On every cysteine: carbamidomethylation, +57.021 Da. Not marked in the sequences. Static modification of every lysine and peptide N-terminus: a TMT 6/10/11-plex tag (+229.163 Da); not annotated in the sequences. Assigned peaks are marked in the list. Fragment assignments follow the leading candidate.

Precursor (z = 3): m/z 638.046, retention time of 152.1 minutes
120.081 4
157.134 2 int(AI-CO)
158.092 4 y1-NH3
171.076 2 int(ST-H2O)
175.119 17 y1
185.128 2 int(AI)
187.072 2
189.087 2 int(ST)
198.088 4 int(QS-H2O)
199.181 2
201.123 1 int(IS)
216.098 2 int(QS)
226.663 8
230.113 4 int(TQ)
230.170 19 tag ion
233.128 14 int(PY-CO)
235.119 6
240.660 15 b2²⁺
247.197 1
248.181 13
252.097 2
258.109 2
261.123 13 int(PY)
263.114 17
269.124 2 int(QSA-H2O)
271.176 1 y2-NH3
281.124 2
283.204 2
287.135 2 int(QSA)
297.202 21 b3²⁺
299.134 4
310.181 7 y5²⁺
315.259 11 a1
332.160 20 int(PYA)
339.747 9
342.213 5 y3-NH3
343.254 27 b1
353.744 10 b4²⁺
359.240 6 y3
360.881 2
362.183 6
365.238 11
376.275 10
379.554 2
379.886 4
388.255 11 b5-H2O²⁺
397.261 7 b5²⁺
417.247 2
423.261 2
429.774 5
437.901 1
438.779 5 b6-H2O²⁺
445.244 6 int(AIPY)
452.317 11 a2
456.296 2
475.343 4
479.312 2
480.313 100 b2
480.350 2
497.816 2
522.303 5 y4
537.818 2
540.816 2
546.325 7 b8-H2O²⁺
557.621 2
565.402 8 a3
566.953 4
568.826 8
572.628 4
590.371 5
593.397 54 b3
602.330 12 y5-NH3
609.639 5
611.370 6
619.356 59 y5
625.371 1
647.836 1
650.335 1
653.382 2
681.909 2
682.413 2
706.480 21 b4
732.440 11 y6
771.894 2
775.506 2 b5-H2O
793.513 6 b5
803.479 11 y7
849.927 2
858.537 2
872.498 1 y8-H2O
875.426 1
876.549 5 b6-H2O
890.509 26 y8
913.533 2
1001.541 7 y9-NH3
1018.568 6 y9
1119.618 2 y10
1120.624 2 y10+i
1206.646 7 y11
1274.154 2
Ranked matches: {"IHLISTQSAIPYALR": 0.99}
Modifications: only the fixed ones | Elemental formula: C85[13C]4H147N22[15N]O23 | Theoretical neutral mass: 1911.1145 Da | Bond coverage: 13 of 14 | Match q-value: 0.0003 | Organism: Homo sapiens | Measured neutral mass: 1911.116 Da

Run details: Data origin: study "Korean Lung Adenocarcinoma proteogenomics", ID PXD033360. Sample organism: Homo sapiens. Conditions of this sample: material: lung tissue; clinical group: never-smoker lung adenocarcinoma without EGFR or ALK alteration; extract: tryptic peptides, high-pH reversed-phase fraction, global proteome; fraction: 14. The digest was prepared with trypsin. Fragmentation by HCD; spectra measured on Q Exactive.